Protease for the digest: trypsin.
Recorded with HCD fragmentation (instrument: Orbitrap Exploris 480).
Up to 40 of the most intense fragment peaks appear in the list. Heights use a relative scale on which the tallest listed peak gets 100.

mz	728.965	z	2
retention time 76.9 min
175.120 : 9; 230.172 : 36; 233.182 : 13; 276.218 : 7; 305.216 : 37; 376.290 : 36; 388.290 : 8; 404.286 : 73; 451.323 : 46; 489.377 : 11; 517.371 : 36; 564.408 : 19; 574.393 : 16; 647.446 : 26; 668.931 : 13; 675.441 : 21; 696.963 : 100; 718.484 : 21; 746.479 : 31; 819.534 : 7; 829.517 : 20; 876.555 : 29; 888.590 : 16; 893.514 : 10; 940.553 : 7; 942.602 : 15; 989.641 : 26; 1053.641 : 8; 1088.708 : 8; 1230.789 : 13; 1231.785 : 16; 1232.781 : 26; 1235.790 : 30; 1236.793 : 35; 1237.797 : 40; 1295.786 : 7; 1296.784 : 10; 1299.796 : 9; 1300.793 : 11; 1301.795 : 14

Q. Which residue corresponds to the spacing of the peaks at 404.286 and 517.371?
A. The distance between the peaks is 113.085, which fits the residue mass of leucine or isoleucine (L/I), 113.084.

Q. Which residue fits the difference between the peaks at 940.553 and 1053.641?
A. Subtraction gives 113.088, which matches the residue mass of leucine or isoleucine (L/I) (113.084).

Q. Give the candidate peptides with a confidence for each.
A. (tmtpro)-VIGTAM(ox)IK(tmtpro)
Match probability: 99%

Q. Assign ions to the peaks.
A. 451.32 (y1), 564.41 (y2), 940.55 (y6), 1053.64 (y7), 404.29 (b1), 517.37 (b2), 574.39 (b3), 675.44 (b4), 746.48 (b5), 893.51 (b6), 819.53 (y5-CH4SO), 876.56 (y6-CH4SO), 989.64 (y7-CH4SO), 829.52 (b6-CH4SO), 942.60 (b7-CH4SO), 376.29 (a1), 489.38 (a2), 647.45 (a4), 718.48 (a5), 696.96 (precursor-CH4SO++), 305.22 (intact tag)

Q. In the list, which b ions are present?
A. b1, b2, b3, b4, b5 and b6.

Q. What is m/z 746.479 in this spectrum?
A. The ion observed at m/z 746.479 is b5. It represents the first 5 residues (VIGTA), charge 1+.